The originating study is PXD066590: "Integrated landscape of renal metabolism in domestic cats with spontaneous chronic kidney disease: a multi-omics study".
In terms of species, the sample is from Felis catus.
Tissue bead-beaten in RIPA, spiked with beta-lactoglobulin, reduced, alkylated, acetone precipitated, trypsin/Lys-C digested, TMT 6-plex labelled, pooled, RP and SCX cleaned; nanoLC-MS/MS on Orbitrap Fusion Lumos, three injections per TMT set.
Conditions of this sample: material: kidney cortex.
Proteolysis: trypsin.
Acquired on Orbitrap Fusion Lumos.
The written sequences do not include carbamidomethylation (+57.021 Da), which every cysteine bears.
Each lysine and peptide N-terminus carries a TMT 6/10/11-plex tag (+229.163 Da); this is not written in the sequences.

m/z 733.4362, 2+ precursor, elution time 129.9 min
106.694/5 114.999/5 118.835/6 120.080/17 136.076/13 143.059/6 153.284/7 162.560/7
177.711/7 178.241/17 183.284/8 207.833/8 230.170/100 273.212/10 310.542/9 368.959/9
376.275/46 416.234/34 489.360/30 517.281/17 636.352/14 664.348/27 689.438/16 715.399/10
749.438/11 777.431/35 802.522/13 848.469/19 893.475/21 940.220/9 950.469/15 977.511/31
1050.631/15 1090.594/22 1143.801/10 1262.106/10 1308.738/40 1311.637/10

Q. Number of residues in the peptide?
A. 9 residues in total.

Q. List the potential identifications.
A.
1. AN[+0.9840]TFIAELK (confident, 98%)

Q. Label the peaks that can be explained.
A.
230.170 whole tag
376.275 y1
777.431 b5
416.234 b2
977.511 b7
489.360 y2
664.348 b4
1090.594 b8
848.469 b6
517.281 b3
120.080 Imm-F
689.438 y4
1050.631 y7
636.352 a4
802.522 y5
749.438 a5
273.212 a1

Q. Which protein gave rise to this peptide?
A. Malate dehydrogenase, mitochondrial (MDH2, K0J107), residues 177 to 185.